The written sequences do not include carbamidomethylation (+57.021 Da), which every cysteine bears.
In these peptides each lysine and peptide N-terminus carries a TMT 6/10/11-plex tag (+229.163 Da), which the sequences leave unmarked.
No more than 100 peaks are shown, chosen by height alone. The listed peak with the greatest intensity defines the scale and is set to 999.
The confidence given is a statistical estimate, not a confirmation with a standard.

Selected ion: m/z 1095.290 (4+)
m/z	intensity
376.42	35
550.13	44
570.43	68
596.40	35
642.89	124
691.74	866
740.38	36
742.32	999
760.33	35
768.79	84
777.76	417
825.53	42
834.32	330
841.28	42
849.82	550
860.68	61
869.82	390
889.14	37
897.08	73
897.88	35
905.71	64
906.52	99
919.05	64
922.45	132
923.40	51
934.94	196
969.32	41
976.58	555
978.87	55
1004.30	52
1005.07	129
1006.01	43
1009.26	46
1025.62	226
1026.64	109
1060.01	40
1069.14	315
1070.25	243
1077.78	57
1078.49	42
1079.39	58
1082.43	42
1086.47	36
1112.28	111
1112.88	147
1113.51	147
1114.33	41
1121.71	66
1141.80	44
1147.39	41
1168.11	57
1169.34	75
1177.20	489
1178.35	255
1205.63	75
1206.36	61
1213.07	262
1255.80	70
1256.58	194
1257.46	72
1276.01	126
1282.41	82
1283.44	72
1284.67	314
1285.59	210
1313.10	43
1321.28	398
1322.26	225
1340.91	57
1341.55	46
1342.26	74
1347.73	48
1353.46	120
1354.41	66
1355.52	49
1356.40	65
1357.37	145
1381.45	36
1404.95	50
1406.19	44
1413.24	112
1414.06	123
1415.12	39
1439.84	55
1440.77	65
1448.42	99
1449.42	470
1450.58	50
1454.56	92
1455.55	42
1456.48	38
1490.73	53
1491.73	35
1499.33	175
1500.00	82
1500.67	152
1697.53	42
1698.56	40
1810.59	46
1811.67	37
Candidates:
- LEEGTYSCLATNELGSAESSVNVALATPGEGGEDAVGHK (99%)
Formula: C179[13C]8H299N47[15N]2O69S
Explained intensity: 52%
Bonds covered: 18 of 38
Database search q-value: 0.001
Protein match: Immunoglobulin superfamily containing leucine-rich repeat protein (Islr, Q6GU68)
Neutral mass: 4377.131 Da
Order taken from the database: L1-Y6, S7-L9, N12-G15, E18-S19, V21-N22, A26-T27, G29-D34, A35-V36, G37-H38
Assigned peaks:
376.42 → y1
570.43 → y3
642.89 → y11^2+
691.74 → y12^2+
740.38 → y5
742.32 → y21^3+ or y13^2+
777.76 → y14^2+
834.32 → y15^2+
869.82 → y16^2+
919.05 → y17^2+
922.45 → b6
923.40 → b6 M+1
1025.62 → y19^2+
1069.14 → y20^2+
1112.88 → y21^2+ or b19-18^2+
1121.71 → b19^2+
1177.20 → y22^2+
1213.07 → y23^2+
1256.58 → y24^2+
1282.41 → b9
1283.44 → b9 M+1
1284.67 → y11
1285.59 → y11 M+1
1321.28 → b23^2+
1353.46 → b10
1354.41 → b10 M+1
1413.24 → b25^2+
1454.56 → b11
1455.55 → b11 M+1
1499.33 → b27^2+

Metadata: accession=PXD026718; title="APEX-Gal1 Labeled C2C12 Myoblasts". Origin (species): Mus musculus. Experimental condition: strain: C2C12; material: myoblast cells; treatment: APEX-galectin-1 proximity labeling; extract: streptavidin enrichment of biotinylated proteins. The proteins underwent trypsin digestion. Mass spectrometer Orbitrap Fusion, fragmentation CID. Low-resolution MS/MS; allow 0.5 m/z on fragment masses.